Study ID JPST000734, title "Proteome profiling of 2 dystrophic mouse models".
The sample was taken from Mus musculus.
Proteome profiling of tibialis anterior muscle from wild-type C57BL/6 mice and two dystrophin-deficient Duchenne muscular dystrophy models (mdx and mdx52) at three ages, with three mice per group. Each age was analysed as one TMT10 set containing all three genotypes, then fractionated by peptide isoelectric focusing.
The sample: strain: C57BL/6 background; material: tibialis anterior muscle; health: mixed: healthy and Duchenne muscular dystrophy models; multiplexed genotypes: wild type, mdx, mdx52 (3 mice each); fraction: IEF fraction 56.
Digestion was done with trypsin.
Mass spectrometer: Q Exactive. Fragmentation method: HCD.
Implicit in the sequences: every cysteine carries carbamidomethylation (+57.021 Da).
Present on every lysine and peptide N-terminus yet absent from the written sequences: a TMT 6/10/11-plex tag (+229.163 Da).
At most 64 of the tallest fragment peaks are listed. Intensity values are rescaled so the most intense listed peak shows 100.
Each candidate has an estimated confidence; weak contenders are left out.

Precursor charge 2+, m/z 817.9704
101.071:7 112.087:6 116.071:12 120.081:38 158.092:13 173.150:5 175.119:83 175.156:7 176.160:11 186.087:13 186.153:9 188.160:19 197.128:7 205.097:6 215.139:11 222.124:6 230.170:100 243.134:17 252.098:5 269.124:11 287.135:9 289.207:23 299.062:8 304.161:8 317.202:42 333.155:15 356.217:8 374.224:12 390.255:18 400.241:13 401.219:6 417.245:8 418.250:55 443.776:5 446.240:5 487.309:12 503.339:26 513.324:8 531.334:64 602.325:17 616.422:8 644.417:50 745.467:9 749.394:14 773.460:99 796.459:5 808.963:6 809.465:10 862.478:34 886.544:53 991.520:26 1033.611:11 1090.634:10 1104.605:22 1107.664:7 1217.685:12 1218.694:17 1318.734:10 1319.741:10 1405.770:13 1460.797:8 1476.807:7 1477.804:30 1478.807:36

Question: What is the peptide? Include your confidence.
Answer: STLLELFGQIER - confident, 99%

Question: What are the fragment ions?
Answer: imm Q at 101.07; imm R-NH3 at 112.09; imm F at 120.08; y1-NH3 at 158.09; y1 at 175.12; int. GQ at 186.09; int. TL-H2O at 197.13; int. FG at 205.10; int. TL at 215.14; tag ion at 230.17; int. LE at 243.13; y2-NH3 at 287.14; a1 at 289.21; y2 at 304.16; b1 at 317.20; int. FGQ at 333.16; int. LLE at 356.22; a2 at 390.26; b2-H2O at 400.24; y3 at 417.25; b2 at 418.25; int. LFGQ at 446.24; a3 at 503.34; b3-H2O at 513.32; b3 at 531.33; y5 at 602.33; a4 at 616.42; b4 at 644.42; a5 at 745.47; y6 at 749.39; b5 at 773.46; p-H2O^2+ at 808.96; p-H2O^2+ 13C at 809.47; y7 at 862.48; b6 at 886.54; y8 at 991.52; b7 at 1033.61; b8 at 1090.63; y9 at 1104.61; y10 at 1217.69; b9 at 1218.69; y11 at 1318.73; y11 13C at 1319.74

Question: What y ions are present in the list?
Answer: y1, y2, y3, y5, y6, y7, y8, y9, y10 and y11.

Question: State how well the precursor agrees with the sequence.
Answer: A theoretical m/z of 817.9694 puts the error at +1.2 ppm.

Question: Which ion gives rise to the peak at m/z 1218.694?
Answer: You are looking at b9 at m/z 1218.694, which corresponds to the first 9 residues (STLLELFGQ), charge 1+.